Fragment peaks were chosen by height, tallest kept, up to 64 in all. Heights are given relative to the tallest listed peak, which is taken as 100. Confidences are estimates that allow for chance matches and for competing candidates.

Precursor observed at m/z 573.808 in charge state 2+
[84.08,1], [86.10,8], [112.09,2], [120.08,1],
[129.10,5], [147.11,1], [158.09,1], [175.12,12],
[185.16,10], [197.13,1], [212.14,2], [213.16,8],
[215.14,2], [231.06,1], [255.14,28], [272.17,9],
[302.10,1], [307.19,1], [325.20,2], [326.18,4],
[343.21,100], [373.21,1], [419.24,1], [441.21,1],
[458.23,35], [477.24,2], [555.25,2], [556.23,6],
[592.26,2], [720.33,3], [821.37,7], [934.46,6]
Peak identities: 175.12 y1 +R; 477.24 y5; 592.26 y6 +D; 720.33 y7 +Q; 821.37 y8 +T; 934.46 y9 +I; 213.16 b2 +VI; 158.09 y1-NH3; 185.16 a2; 86.10 immonium L/I; 112.09 immonium R-NH3
Rank 1: VIITQDSGGTR
Confidence: 99%
Mods: none
Molecular formula: C47H83N15O18
Explained intensity: 23%
Order not shown by the fragments: V1-I2, S7-T10

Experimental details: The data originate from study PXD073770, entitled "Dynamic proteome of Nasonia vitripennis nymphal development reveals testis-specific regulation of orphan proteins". Organism: Nasonia vitripennis. Cleaved with trypsin. These spectra were measured on Q Exactive HF.